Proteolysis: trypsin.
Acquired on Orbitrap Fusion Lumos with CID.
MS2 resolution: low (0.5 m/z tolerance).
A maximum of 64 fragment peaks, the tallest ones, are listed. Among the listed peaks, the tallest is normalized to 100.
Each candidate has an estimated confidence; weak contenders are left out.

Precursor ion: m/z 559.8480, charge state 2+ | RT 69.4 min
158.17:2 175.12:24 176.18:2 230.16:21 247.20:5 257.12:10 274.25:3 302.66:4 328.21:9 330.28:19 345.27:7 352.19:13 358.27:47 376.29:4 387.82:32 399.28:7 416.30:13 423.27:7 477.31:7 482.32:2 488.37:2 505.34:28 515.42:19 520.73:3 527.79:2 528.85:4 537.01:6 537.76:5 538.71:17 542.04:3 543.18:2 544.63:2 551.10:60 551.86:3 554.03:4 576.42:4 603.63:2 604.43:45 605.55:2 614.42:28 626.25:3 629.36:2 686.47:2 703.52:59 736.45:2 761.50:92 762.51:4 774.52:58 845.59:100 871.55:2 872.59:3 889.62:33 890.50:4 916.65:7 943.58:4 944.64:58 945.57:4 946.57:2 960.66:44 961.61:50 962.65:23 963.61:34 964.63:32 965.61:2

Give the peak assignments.
158.17: y1-NH3
175.12: y1
257.12: y2-NH3
274.25: y2
328.21: y3-NH3
330.28: a1
345.27: y3
358.27: b1
399.28: y4-NH3
416.30: y4
477.31: a2
488.37: b2-NH3
505.34: b2
515.42: y5
551.10: precursor-H2O²⁺
576.42: a3
604.43: b3
605.55: b3 isotope
614.42: y6
686.47: b4-NH3
703.52: b4
761.50: y7
762.51: y7 isotope
774.52: b5
845.59: b6
916.65: a7
944.64: b7
945.57: b7 isotope

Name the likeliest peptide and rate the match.
[TMT6plex]-QFVVAAVR (near certain, 99%)